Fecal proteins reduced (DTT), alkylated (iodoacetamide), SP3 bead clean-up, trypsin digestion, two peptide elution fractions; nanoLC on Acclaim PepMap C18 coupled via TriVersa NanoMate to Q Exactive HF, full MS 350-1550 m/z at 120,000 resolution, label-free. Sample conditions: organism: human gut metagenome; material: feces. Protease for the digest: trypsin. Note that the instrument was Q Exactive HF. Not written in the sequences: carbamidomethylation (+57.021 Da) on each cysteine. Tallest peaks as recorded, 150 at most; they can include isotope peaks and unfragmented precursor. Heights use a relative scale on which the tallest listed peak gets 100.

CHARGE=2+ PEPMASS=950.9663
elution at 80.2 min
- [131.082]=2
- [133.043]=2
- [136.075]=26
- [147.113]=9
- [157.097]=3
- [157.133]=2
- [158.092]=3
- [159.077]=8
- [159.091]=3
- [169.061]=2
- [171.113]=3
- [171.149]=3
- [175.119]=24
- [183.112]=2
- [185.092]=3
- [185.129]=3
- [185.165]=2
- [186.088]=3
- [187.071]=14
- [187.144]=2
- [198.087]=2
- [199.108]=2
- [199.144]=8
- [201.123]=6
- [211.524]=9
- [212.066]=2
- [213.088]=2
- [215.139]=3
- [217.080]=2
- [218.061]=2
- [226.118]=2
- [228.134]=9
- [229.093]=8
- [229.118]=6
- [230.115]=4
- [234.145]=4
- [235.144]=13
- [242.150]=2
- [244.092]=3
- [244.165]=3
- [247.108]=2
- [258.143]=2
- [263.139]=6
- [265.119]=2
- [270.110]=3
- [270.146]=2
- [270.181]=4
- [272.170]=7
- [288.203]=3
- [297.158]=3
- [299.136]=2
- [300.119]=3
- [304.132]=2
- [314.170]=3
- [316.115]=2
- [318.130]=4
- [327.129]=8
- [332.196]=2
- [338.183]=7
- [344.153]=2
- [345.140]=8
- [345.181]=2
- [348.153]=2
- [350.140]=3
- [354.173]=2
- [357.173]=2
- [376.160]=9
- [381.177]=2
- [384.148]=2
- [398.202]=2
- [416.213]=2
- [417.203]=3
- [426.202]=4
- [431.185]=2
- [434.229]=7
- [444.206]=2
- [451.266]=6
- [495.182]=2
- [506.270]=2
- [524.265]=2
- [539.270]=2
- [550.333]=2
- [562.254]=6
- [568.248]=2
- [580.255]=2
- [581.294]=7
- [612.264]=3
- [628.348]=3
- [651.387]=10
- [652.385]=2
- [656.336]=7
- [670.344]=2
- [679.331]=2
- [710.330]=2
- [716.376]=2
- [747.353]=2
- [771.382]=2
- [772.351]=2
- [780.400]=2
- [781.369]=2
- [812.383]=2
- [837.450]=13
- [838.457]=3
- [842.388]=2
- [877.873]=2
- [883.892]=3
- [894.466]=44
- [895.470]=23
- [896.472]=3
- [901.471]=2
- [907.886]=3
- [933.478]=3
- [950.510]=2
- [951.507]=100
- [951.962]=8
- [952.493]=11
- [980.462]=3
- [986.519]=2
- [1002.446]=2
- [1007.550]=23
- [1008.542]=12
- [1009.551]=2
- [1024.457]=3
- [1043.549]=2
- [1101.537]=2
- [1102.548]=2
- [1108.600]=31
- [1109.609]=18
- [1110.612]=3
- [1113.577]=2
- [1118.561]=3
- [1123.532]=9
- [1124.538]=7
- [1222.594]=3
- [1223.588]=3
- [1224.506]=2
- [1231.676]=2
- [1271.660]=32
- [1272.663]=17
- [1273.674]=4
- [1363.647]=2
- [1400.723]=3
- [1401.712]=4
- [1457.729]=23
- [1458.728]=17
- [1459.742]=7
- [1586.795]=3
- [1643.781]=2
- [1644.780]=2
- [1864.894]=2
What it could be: {"VYTTDVVVENAEFAESK": "very high, 99%"}
Mass error: +4.1 ppm
Matched intensity: 13%
Precursor neutral mass: 1899.918 Da
Order not shown by the fragments: V1-Y2, T3-D5, E9-N10, A14-E15
Peak annotations:
y1: 147.113
y2: 234.145
y4: 434.229
y5: 581.294
y6: 710.330
y7: 781.369
y9: 1024.457
y10: 1123.532
y11: 1222.594
b2: 263.139
b5: 580.255
b6: 679.331
y3-18: 345.181
y4-18: 416.213
y4-17: 417.203
b5-18: 562.254
a2: 235.144
immonium Y: 136.075
y10+i: 1124.538
y11+i: 1223.588